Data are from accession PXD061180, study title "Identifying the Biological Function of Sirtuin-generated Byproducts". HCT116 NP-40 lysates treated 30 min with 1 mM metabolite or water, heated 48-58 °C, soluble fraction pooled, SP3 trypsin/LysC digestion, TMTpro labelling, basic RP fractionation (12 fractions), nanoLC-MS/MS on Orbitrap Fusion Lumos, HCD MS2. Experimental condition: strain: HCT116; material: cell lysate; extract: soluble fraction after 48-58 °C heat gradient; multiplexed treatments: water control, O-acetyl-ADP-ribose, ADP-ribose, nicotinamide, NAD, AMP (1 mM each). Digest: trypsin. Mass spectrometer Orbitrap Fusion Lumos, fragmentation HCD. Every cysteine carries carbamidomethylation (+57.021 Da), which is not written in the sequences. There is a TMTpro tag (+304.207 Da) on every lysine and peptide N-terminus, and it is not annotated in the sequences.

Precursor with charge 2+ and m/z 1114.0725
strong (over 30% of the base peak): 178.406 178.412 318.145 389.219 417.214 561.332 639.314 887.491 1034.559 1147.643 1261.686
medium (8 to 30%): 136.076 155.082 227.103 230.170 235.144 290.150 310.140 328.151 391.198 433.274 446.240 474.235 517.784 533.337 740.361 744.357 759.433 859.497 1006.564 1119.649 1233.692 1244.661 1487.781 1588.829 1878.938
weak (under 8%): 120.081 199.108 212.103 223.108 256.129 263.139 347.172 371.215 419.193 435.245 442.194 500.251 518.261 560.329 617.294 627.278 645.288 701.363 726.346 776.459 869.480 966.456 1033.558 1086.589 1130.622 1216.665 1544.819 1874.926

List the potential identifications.
QQPTQFINPETPGYVGF 0.99

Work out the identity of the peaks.
120.081: immonium F, 136.076: immonium Y, 155.082: internal PG, 199.108: internal PT, 212.103: internal NP, 223.108: y2, 227.103: internal PE, 235.144: internal YV-CO, 256.129: internal TPG, 263.139: internal YV, 310.140: internal PET-H2O, 318.145: internal PGY, 328.151: internal PET, 389.219: internal QFI, 417.214: internal PGYV, 419.193: internal TPGY, 433.274: b1, 442.194: internal NPET, 474.235: internal PTQF, 533.337: a2, 561.332: b2, 639.314: y6, 645.288: internal PETPGY, 701.363: internal PTQFIN, 740.361: y7, 759.433: b4, 859.497: a5, 869.480: b5-H2O, 887.491: b5, 966.456: y9, 1006.564: a6, 1034.559: b6, 1119.649: a7, 1130.622: b7-NH3, 1147.643: b7, 1233.692: a8, 1244.661: b8-NH3, 1261.686: b8, 1487.781: b10, 1588.829: b11

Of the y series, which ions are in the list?
y2, y6, y7 and y9.